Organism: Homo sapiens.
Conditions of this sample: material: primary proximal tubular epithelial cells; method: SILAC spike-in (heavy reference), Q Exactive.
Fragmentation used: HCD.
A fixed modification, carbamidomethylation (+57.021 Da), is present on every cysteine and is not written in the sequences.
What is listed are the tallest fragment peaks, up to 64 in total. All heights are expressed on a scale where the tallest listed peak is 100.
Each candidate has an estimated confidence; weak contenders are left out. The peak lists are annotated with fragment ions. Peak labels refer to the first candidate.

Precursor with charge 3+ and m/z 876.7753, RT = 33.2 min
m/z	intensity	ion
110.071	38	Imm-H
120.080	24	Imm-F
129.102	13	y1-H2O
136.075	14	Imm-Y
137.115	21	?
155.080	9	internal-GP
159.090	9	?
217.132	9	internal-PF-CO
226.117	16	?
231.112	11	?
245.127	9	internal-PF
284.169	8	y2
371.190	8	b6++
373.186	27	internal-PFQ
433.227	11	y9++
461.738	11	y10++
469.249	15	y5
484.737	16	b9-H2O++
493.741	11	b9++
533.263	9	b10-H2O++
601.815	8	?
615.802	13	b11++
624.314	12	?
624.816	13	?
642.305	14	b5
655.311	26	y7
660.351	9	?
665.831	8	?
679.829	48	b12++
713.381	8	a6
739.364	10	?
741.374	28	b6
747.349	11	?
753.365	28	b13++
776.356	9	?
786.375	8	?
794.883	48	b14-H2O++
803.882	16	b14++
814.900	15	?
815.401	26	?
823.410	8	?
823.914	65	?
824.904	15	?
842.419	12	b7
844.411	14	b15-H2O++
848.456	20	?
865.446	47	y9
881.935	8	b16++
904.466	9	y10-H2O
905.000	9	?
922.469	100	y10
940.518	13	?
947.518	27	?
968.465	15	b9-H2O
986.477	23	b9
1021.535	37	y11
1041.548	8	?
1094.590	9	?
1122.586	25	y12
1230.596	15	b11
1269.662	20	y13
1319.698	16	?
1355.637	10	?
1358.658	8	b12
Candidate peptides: {"YRGQHVTGSPFQFTVGPLGEGGAHK selected as M+1": "90%"}
PTMs: none
Theoretical neutral mass: 2626.3041 Da
Intensity explained: 67%
Bond coverage: 13 of 24
Order not fixed by the main ion series: Y1-H5, G8-S9, P10-F11, P17-L18, G19-E20, G21-A23, H24-K25